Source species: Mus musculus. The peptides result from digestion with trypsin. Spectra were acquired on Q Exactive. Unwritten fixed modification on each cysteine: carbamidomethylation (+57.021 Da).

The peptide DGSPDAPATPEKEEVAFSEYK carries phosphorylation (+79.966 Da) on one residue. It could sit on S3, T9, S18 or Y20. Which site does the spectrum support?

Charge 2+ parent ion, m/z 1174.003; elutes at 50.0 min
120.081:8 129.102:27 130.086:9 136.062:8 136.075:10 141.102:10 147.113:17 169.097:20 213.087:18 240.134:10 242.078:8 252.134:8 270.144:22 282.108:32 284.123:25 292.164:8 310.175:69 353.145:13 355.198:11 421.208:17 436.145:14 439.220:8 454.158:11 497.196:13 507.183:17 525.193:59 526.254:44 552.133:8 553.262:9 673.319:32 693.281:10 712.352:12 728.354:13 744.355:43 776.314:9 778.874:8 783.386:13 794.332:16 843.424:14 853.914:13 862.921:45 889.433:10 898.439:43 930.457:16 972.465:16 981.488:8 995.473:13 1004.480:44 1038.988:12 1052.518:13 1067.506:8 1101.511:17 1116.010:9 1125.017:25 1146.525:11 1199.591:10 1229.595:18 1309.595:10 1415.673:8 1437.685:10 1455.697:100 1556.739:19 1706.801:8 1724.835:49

The peptide is DGS(ph)PDAPATPEKEEVAFSEYK; the site is S3. y(15)++ at 862.921, y(18)++ at 1004.480 and y(15)+ at 1724.835: consistent with S3, not with T9. Localization to S3 is in line with y(15)++ at 862.921, y(12)+ at 1455.697 and y(15)+ at 1724.835; localization to S18 is not. Placement on S3 fits y(2)+ at 310.175, y(12)+ at 1455.697 and y(15)+ at 1724.835; placement on Y20 does not.

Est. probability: 99%
Annotated peaks:
m/z 120.081: immonium F
m/z 129.102: y(1)-H2O+
m/z 130.086: y(1)-NH3+
m/z 136.075: immonium Y
m/z 141.102: int(AP-CO)
m/z 147.113: y(1)+
m/z 169.097: int(AP)
m/z 213.087: int(PD)
m/z 240.134: int(APA)
m/z 242.078: b(3)-H3PO4+
m/z 252.134: int(PAT-H2O)
m/z 270.144: int(PAT)
m/z 284.123: int(PDA)
m/z 292.164: y(2)-H2O+
m/z 310.175: y(2)+
m/z 355.198: int(PEK)
m/z 421.208: y(3)-H2O+
m/z 439.220: y(3)+
m/z 454.158: b(5)-H3PO4+
m/z 525.193: b(6)-H3PO4+
m/z 526.254: y(4)+
m/z 552.133: b(5)+
m/z 553.262: int(PDAPAT)
m/z 673.319: y(5)+
m/z 693.281: b(8)-H3PO4+
m/z 712.352: int(PEKEEV)
m/z 728.354: y(12)++
m/z 744.355: y(6)+
m/z 778.874: y(13)++
m/z 794.332: b(9)-H3PO4+
m/z 843.424: y(7)+
m/z 853.914: y(15)-H2O++
m/z 862.921: y(15)++
m/z 889.433: y(16)-H2O++
m/z 898.439: y(16)++
m/z 972.465: y(8)+
m/z 995.473: y(18)-H2O++
m/z 1004.480: y(18)++
m/z 1038.988: y(19)-H3PO4++
m/z 1067.506: y(20)-H3PO4++
m/z 1101.511: y(9)+
m/z 1125.017: prec-H3PO4++
m/z 1229.595: y(10)+
m/z 1437.685: y(12)-H2O+
m/z 1455.697: y(12)+
m/z 1556.739: y(13)+
m/z 1724.835: y(15)+